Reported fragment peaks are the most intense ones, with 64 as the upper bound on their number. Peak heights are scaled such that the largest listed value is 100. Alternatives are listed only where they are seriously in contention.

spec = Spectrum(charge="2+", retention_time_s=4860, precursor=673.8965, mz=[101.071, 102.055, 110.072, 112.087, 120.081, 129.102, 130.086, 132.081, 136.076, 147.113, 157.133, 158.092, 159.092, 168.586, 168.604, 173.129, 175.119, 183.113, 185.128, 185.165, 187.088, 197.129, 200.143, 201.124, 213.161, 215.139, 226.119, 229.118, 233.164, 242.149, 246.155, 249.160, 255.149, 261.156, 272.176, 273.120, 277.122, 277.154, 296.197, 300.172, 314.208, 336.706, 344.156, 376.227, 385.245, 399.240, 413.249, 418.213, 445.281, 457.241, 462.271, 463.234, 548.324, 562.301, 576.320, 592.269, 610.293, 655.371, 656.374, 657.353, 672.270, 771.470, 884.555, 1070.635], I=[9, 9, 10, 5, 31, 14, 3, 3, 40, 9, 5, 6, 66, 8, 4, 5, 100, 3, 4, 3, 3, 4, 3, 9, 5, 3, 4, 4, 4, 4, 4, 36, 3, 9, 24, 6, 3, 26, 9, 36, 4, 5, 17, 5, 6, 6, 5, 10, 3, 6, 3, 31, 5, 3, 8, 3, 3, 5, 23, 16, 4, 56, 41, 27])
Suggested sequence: YLWIVPISSIR
Match probability: 99%
Calculated mass: 1345.7758 Da
Share of listed intensity explained: 67%
Backbone bonds with an ion: 6 of 10
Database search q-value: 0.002
Source protein: Aminopeptidase N (ANPEP, P79098)
Residues: 580-590
Peptide ends: one end was not made by the enzyme
Interpreted peaks: 175.119 y1; 462.271 y4; 336.706 y6²⁺; 771.470 y7; 884.555 y8; 1070.635 y9; 277.154 b2; 463.234 b3; 576.320 b4; 158.092 y1-NH3; 655.371 y6-NH3; 249.160 a2; 548.324 a4; 173.129 internal IS-CO; 183.113 internal IS-H2O; 185.165 internal IV-CO; 197.129 internal VP; 201.124 internal IS; 213.161 internal IV; 272.176 internal LW-CO; 300.172 internal LW; 399.240 internal WIV; 112.087 imm(R-NH3); 136.076 imm(Y); 159.092 imm(W)

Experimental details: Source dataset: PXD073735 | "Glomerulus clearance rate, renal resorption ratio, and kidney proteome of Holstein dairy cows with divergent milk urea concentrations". Sample species: Bos taurus. The peptides come from proteins digested with trypsin. Mass spectrometer: Q Exactive HF.